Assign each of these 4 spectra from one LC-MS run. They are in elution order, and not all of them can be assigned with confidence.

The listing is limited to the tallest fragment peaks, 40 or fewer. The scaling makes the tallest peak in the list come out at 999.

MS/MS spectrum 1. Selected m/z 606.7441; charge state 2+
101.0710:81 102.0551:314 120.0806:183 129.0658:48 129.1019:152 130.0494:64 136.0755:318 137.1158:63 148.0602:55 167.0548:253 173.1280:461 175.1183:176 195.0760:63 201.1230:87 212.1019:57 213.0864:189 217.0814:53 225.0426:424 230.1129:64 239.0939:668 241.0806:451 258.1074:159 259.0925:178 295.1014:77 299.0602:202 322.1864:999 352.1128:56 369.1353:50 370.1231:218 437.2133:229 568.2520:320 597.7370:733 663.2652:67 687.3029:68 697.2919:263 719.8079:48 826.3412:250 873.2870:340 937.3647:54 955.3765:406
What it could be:
1. QEEEEMDFR, 0.99
Protein match: RAC-alpha serine/threonine-protein kinase (AKT1, P31749)
Location: 113-121
Measured neutral mass: 1211.474 Da
Residues the ladder does not order: Q1-E2
Peak identities: 101.0710: a1, 102.0551: Imm-E, 120.0806: Imm-F, 175.1183: y1, 230.1129: a2, 241.0806: b2-NH3, 258.1074: b2, 259.0925: internal-EE, 322.1864: y2, 369.1353: b3-H2O, 370.1231: b3-NH3, 437.2133: y3, 568.2520: y4, 597.7370: precursor-H2O^2, 697.2919: y5, 826.3412: y6, 873.2870: b7-H2O, 937.3647: y7-H2O, 955.3765: y7

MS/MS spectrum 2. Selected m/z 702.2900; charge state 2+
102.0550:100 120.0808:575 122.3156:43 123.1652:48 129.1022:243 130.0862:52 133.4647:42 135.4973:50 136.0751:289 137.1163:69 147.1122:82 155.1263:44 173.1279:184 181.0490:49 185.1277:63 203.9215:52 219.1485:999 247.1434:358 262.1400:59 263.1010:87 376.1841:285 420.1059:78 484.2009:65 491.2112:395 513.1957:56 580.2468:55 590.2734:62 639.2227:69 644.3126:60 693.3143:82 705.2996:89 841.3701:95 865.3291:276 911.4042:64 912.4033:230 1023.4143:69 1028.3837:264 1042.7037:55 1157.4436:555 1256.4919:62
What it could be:
1. FVEYC(cam)DVNN(deam)DK, 0.75
2. FVEYC(cam)DVN(deam)NDK, 0.20
The peaks do not settle the modification site.
Protein match: SPARC-related modular calcium-binding protein 2 (SMOC2, Q9H3U7)
Location: 392-402
Measured neutral mass: 1402.565 Da
Peak identities (top candidate): 102.0550: Imm-E, 120.0808: Imm-F, 129.1022: y1-H2O, 130.0862: y1-NH3, 136.0751: Imm-Y, 147.1122: y1, 219.1485: a2, 247.1434: b2, 262.1400: y2, 376.1841: b3, 491.2112: y4, 590.2734: y5, 705.2996: y6, 865.3291: y7, 1028.3837: y8, 1157.4436: y9, 1256.4919: y10

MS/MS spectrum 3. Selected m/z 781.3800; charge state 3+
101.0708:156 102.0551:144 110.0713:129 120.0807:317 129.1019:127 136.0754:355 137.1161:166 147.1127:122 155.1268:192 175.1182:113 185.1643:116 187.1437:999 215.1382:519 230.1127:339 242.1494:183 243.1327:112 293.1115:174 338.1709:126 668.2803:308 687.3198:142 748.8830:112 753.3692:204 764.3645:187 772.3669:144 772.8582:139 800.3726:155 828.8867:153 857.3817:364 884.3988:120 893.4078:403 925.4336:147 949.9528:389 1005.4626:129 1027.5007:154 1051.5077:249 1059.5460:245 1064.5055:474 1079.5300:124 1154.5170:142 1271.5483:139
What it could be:
1. TITQIEEFSDVNEGEKEVM(ox)K, 0.90
Protein match: Polycomb protein SUZ12 (SUZ12, Q15022)
Location: 596-615
Measured neutral mass: 2341.118 Da
Residues the ladder does not order: T1-I2, T3-Q4, F8-M19
Peak identities: 101.0708: Imm-Q, 102.0551: Imm-E, 120.0807: Imm-F, 147.1127: y1, 187.1437: a2, 764.3645: y13^2, 828.8867: y14^2, 884.3988: y15-H2O^2, 893.4078: y15^2, 949.9528: y16^2, 1005.4626: y17-NH3^2, 1064.5055: y18^2

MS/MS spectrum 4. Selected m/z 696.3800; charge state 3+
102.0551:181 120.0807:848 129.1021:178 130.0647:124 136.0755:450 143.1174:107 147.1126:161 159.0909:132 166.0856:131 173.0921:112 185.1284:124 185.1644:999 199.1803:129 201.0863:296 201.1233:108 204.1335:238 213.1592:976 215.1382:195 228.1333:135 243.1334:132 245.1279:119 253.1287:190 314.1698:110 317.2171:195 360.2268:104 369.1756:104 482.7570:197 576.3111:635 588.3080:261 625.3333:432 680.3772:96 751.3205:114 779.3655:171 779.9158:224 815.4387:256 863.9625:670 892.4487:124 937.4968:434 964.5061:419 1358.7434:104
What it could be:
1. VIFPAAEDKDQDLITIIGK isolated at M+1, 0.90
Protein match: Vigilin (HDLBP, Q00341)
Location: 761-779
Measured neutral mass: 2086.118 Da (M+1 peak)
Residues the ladder does not order: V1-I2, A6-E7, D8-I16
Peak identities: 102.0551: Imm-E, 120.0807: Imm-F, 129.1021: y1-H2O, 147.1126: y1, 173.0921: internal-AE-CO, 185.1644: a2, 201.0863: internal-AE, 204.1335: y2, 213.1592: b2, 215.1382: internal-IT, 245.1279: internal-FP, 317.2171: y3, 360.2268: b3, 369.1756: internal-PAAE, 576.3111: y16^3, 625.3333: y17^3, 779.9158: y14^2, 815.4387: y15^2, 863.9625: y16^2, 937.4968: y17^2, 1358.7434: y12

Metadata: Sample source (organism): Homo sapiens. Protease used: trypsin. Ions fragmented via HCD.